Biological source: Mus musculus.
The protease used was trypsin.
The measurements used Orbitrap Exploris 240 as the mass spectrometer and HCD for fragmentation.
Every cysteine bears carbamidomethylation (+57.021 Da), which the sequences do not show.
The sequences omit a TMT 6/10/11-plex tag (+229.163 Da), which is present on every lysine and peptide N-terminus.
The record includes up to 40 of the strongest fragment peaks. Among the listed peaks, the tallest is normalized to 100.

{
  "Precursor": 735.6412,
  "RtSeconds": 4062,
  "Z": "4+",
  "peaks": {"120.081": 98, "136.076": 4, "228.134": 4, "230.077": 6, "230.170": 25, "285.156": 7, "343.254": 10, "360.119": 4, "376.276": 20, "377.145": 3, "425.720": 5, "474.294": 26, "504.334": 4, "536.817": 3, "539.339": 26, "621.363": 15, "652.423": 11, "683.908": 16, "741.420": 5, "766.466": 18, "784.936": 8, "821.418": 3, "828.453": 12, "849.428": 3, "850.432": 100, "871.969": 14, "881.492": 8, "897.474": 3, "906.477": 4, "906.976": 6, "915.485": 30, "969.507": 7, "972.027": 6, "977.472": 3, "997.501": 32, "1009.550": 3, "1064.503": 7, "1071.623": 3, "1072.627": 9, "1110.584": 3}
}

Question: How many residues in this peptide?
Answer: 19 residues.

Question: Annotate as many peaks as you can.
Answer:
376.28 → y1
539.34 → y2
652.42 → y3
766.47 → y4
881.49 → y5
1009.55 → y6
683.91 → y7++
741.42 → y8++
784.94 → y9++
828.45 → y10++
871.97 → y11++
915.49 → y12++
972.03 → y13++
343.25 → b1
474.29 → b2
621.36 → b3
850.43 → b5
997.50 → b6
1110.58 → b7
906.48 → y12-H2O++
906.98 → y12-NH3++
969.51 → a6
228.13 → int NL
230.08 → int ND
377.15 → int FND
120.08 → immonium F
136.08 → immonium Y
230.17 → cleaved tag

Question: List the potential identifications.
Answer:
#1 LMFNDFLSSSSDKQN(+0.98)NLYK [0.90]
#2 LMFNDFLSSSSDKQNN(+0.98)LYK [0.05]

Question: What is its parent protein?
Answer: Hydroxymethylglutaryl-CoA synthase, mitochondrial (Hmgcs2, P54869), residues 315 to 333.

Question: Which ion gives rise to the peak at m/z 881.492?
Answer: That's y5 at m/z 881.492, in other words the last 5 residues (NNLYK), charge 1+.